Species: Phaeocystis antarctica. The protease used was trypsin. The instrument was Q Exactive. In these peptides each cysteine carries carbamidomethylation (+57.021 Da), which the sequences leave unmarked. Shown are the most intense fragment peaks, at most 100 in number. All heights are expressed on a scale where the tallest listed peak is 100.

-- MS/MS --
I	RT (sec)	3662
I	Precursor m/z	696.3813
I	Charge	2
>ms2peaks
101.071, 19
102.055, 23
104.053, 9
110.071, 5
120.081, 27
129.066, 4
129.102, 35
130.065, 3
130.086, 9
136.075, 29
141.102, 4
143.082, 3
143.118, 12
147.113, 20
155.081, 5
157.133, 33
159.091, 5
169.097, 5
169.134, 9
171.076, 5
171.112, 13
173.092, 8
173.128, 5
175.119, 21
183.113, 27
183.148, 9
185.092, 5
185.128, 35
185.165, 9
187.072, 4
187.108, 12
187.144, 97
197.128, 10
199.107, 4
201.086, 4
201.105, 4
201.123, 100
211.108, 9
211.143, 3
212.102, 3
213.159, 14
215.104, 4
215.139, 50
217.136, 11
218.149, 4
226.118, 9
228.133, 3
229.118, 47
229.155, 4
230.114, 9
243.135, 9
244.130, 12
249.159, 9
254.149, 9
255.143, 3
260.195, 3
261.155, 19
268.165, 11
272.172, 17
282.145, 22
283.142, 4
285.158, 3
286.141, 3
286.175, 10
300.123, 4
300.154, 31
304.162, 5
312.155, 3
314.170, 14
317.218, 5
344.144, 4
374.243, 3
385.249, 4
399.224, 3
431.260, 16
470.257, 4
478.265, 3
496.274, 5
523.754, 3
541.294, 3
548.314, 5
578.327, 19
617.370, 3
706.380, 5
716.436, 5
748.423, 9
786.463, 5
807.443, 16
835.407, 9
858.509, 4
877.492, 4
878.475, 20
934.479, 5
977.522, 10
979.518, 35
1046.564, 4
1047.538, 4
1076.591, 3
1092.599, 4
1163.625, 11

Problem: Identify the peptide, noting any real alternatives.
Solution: EVALTATQFGLNK [confident]

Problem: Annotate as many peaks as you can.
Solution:
147.113	y1
261.155	y2
374.243	y3
431.260	y4
578.327	y5
706.380	y6
807.443	y7
878.475	y8
979.518	y9
1092.599	y10
1163.625	y11
229.118	b2
300.154	b3
129.102	y1-H2O
130.086	y1-NH3
244.130	y2-NH3
211.108	b2-H2O
282.145	b3-H2O
496.274	b5-H2O
102.055	a1
201.123	a2
268.165	internal ALT-H2O
286.175	internal ALT
101.071	immonium Q
120.081	immonium F

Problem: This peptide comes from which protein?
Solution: Acetyl-CoA carboxylase (PANT1444_LOCUS14218, A0A7S0HNJ0), residues 1074 to 1086 (shared; other genes: 1).

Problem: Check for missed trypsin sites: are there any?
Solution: No site was missed.